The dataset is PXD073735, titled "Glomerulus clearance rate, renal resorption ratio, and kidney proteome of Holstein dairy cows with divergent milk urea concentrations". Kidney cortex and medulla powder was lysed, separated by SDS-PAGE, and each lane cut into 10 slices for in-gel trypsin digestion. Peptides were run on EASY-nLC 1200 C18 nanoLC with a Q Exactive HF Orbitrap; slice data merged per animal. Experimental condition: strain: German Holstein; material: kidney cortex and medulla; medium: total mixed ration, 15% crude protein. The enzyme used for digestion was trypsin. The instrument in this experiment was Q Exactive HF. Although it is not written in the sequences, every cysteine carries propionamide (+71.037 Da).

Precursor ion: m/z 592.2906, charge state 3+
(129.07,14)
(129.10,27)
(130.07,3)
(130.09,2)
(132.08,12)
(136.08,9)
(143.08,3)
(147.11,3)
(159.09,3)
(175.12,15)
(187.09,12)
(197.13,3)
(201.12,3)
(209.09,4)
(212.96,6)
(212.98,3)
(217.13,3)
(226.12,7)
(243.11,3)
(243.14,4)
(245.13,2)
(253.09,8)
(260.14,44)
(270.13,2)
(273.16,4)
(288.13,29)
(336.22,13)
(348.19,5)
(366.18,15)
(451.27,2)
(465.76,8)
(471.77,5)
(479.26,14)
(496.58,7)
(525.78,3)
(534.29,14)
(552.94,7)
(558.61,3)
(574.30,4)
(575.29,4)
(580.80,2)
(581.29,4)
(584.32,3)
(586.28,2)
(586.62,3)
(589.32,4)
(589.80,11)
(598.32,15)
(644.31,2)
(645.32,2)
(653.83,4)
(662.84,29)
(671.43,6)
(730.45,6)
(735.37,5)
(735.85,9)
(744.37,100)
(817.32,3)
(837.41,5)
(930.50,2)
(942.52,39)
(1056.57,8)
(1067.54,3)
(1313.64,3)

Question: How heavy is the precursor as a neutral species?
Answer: A neutral mass of 1773.850 Da follows from (m/z − 1.00728) × 3.

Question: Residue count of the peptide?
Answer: It has 14 residues.

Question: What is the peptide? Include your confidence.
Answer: TWYEQHGSDLNLRR
Certainty: 0.99
Not ruled out: none found

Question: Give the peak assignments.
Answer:
744.37: y_12++
260.14: a_2
288.13: b_2
662.84: y_11++
598.32: y_10++
175.12: y_1
534.29: y_9++
336.22: y_5++
589.80: y_10-NH3++
136.08: imm Y
735.85: y_12-NH3++
465.76: y_8++
496.58: y_12+++
671.43: y_5
837.41: y_13++
735.37: y_12-H2O++
653.83: y_11-H2O++
558.61: y_13+++
159.09: imm W
525.78: y_9-NH3++
586.62: p-NH3+++
270.13: b_2-H2O